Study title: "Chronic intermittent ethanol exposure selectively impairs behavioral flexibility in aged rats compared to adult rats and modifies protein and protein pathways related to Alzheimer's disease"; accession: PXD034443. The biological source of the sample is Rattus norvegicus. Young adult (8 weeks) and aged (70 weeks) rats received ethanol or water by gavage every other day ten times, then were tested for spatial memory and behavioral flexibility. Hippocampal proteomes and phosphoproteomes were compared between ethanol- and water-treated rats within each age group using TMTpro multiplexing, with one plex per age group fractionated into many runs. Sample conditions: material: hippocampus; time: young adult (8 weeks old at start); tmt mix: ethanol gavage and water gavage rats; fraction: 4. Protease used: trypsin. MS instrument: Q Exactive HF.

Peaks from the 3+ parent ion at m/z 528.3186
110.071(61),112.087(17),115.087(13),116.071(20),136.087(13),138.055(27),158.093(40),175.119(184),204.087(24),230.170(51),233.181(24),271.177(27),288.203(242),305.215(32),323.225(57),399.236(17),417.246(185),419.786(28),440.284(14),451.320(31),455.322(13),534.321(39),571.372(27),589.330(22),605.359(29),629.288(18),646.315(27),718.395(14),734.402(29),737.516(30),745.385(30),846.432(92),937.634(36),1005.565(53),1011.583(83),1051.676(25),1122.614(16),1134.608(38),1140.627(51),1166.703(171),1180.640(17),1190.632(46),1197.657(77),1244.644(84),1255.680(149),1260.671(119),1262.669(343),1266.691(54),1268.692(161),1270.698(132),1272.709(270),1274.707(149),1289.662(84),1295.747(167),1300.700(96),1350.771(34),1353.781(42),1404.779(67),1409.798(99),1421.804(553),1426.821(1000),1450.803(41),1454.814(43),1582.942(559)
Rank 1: [+304.2071]-K[+304.2071]TVNDELR
Posterior probability: 99%
Formula: C56[13C]14H121N15[15N]4O21
Precursor error: +0.3 ppm
Share of listed intensity explained: 30%
Bond coverage: 7 of 7
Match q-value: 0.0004
Residues whose order the peaks leave open: none
Labelled peaks:
  112.087 R-NH3 immonium
  158.093 y1-NH3
  175.119 y1
  271.177 y2-NH3
  288.203 y2
  305.215 whole tag
  399.236 y3-H2O
  417.246 y3
  419.786 b2 2+
  629.288 y5-NH3
  646.315 y5
  737.516 b1
  745.385 y6
  846.432 y7
  937.634 b3
  1051.676 b4
  1166.703 b5
  1295.747 b6
  1582.942 precursor
Likely interfering peptide: [+304.2071]-AASAEEQATIER (3+), giving b3 534.321, y5 589.330, b4 605.359, b5 734.402